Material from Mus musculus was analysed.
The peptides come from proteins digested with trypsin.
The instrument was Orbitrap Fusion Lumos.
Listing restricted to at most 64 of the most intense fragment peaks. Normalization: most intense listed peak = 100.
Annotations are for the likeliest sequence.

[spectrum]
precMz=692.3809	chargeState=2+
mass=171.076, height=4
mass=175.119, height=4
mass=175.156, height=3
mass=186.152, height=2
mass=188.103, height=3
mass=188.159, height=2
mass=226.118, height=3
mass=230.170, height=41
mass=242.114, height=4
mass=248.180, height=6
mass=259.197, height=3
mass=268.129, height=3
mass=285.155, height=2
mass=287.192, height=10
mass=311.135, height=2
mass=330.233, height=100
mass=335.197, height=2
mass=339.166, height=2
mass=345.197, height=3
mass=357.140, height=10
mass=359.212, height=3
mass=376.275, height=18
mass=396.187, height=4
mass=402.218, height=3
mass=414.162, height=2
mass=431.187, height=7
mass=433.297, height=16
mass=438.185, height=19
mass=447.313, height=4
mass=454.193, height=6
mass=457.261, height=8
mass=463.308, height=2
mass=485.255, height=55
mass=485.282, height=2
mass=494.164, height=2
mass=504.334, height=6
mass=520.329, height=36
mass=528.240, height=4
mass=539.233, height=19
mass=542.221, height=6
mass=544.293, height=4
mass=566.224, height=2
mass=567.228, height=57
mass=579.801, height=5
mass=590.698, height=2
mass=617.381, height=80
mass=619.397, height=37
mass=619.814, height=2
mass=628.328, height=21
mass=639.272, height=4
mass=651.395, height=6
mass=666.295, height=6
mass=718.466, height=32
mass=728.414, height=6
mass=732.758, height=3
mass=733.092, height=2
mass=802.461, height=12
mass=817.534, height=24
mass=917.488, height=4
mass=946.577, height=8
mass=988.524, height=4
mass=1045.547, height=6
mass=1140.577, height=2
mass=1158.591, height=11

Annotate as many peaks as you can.
230.17 = tag ion, 259.20 = a1, 287.19 = b1, 376.28 = y1, 433.30 = y2, 438.19 = b2, 520.33 = y3, 539.23 = a3, 567.23 = b3, 619.40 = y4, 666.30 = b4, 718.47 = y5, 817.53 = y6, 946.58 = y7

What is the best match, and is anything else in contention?
(tmt)-GC(triox)EVVVSGK(tmt)
Chance of being right: 0.90